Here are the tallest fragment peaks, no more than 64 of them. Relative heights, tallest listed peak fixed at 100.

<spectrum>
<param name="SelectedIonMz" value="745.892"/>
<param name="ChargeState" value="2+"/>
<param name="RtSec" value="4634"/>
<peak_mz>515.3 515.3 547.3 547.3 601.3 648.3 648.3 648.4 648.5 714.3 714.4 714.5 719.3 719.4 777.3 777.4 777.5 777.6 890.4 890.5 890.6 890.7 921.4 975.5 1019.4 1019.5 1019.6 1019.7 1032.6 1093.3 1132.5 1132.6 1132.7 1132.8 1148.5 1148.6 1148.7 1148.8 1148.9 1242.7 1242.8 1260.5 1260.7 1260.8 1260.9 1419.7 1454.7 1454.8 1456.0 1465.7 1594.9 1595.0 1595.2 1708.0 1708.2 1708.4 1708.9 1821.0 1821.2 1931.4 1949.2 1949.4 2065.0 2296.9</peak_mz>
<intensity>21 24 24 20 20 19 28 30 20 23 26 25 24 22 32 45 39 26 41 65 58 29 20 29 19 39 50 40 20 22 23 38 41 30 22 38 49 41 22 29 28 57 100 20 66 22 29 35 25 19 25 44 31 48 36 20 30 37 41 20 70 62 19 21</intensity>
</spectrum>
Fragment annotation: y5 (547.3); y6 +T (648.4); y7 +E (777.4); y8 +I (890.5); y9 +E (1019.6); y10 +L (1132.7); y11 +Q (1260.7); b5 (601.3); b6 +I (714.4); y11-H2O (1242.7)
Candidate: VMQLEIETSALEK (confidence 0.90)
Mods: none
Explained intensity: 20%
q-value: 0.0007
Source protein: IstB-like ATP binding family protein (TS59_0675, A0AAE2JTN0)
Protein positions: 273-285
Stretches of unproven order: V1-M2, S9-K13

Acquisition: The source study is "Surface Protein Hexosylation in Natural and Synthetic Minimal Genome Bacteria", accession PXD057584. The study covers Mycoplasmoides genitalium G37 and Mycoplasma mycoides subsp. capri str. GM12. Sample details: strain: JCVI-Syn3A; material: membrane-enriched cell fraction; genotype: synthetic minimal genome; medium: SP4 medium with 3 mg/mL maltose; time: stationary phase; extract: trypsin/Lys-C digest, C18 cleanup. Enzyme used for proteolysis: trypsin. Data were collected on LTQ Orbitrap Velos Pro. Fragments were measured at unit resolution, so match them within 0.5 m/z.